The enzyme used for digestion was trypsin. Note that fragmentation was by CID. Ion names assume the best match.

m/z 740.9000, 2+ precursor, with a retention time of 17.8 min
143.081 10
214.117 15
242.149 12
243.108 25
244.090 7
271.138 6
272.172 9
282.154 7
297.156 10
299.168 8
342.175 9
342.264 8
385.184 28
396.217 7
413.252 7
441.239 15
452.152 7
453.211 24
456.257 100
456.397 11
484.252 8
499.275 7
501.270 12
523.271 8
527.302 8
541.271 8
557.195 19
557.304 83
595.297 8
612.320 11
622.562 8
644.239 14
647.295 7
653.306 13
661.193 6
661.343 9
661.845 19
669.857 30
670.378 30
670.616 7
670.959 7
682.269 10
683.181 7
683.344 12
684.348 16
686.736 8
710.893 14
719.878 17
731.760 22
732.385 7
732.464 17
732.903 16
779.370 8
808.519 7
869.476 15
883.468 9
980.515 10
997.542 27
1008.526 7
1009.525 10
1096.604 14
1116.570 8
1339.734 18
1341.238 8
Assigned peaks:
ion	m/z
y2	272.172
y4	456.257
y5	557.304
y6	670.378
y8	869.476
y9	997.542
y9++	499.275
y10	1096.604
y13++	669.857
b1	143.081
b2	214.117
b3	271.138
b4	385.184
b5	484.252
b6	612.320
b7	683.344
y3-NH3	342.175
y9-NH3	980.515
y13-NH3++	661.343
b10-NH3	1008.526
parent-NH3++	732.385
int QI	242.149
int AGN	243.108
int VQA	299.168
Top hit: [Carbamyl]-VAGNVQAQITPSPR (90%)
Elemental formula: C62H105N21O21; Theoretical neutral mass: 1479.7794 Da; Mass error: +4.1 ppm; Intensity explained: 53%; Backbone bonds with an ion: 11 of 13; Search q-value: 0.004; Residues whose order the peaks leave open: P11-S12, P13-R14